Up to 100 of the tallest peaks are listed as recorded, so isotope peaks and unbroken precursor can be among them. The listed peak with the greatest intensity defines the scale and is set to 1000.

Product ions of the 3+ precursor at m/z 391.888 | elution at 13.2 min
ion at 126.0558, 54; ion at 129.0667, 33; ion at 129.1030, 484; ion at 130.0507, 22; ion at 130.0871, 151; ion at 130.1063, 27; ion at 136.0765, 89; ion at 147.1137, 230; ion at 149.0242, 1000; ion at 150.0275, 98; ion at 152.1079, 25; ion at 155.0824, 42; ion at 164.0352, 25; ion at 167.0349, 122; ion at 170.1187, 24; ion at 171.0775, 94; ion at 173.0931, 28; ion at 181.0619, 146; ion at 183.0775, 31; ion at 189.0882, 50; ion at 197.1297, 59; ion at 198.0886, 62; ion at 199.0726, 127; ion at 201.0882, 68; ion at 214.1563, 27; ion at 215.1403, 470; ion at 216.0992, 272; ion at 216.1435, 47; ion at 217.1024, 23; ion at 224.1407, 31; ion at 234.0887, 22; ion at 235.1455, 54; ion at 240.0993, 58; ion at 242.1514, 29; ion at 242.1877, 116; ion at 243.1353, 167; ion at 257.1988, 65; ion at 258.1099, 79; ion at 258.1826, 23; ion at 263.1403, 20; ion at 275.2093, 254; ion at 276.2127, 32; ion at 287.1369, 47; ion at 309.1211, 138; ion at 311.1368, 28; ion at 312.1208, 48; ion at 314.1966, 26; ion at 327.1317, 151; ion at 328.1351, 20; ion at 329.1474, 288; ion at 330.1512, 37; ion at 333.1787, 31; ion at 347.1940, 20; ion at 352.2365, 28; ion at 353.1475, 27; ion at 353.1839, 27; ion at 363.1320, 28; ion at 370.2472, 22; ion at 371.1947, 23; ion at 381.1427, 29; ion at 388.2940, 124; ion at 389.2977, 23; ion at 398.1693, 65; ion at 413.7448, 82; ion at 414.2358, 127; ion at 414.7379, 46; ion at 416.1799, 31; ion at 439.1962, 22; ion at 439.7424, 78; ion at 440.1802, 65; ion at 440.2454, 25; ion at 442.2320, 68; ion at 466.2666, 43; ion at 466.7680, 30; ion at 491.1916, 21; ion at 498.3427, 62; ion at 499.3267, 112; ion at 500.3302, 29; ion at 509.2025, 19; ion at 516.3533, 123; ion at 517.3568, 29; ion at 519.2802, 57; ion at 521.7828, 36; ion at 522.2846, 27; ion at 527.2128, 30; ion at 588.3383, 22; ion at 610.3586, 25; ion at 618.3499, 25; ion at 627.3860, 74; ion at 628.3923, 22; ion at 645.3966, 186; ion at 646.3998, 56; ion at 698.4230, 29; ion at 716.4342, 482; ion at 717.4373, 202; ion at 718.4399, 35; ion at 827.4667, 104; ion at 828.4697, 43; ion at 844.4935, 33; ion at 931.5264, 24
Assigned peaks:
147.1137	y1
275.2093	y2
388.2940	y3
516.3533	y4
645.3966	y5
716.4342	y6
844.4935	y7
931.5264	y8
466.2666	y8++
243.1353	b2
129.1030	y1-H2O
130.0871	y1-NH3
257.1988	y2-H2O
258.1826	y2-NH3
498.3427	y4-H2O
499.3267	y4-NH3
627.3860	y5-H2O
314.1966	y5-H2O++
698.4230	y6-H2O
827.4667	y7-NH3
413.7448	y7-H2O++
414.2358	y7-NH3++
521.7828	y9-H2O++
215.1403	a2
287.1369	int SQA
311.1368	int QAE-H2O
329.1474	int QAE
353.1839	int EQL-H2O
370.2472	int QLK
371.1947	int EQL
416.1799	int ESQA
442.2320	int AEQL
130.1063	y1-H2O 13C
216.1435	a2 13C
276.2127	y2 13C
330.1512	int QAE 13C
389.2977	y3 13C
414.7379	y7-NH3++ 13C
466.7680	y8++ 13C
500.3302	y4-NH3 13C
517.3568	y4 13C
522.2846	y9-H2O++ 13C
628.3923	y5-H2O 13C
646.3998	y5 13C
717.4373	y6 13C
718.4399	y6 13C2
828.4697	y7-NH3 13C
Top candidate: LESQAEQLKK - 99%
Elemental formula: C50H88N14O18 | Monoisotopic mass: 1172.6401 Da | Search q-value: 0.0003 | Taxon: Kuenenia stuttgartiensis | Order taken from the database: L1-E2

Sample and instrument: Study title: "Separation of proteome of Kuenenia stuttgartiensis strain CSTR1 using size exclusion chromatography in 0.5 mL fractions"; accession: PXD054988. The origin of the sample is Candidatus Kuenenia stuttgartensis. Cell extract of the anammox bacterium Kuenenia stuttgartiensis strain CSTR1 was separated by size exclusion chromatography into 0.5 mL fractions. Each fraction and the crude extract were analysed by shotgun proteomics to map protein elution profiles. French press lysis, SEC (Superdex 200, 100 mM ammonium bicarbonate), GAPDH internal standard, DTT/IAA, trypsin digestion, C18 desalting, nano-LC-MS/MS on Orbitrap Fusion, 60 min gradient. Recorded for this sample: run type: fraction series; strain: CSTR1; material: cell extract; extract: size exclusion fraction F3 (0.5 mL); fraction: F3. Protein cleavage by trypsin. The mass spectrometer used was Orbitrap Fusion, with HCD as the fragmentation method.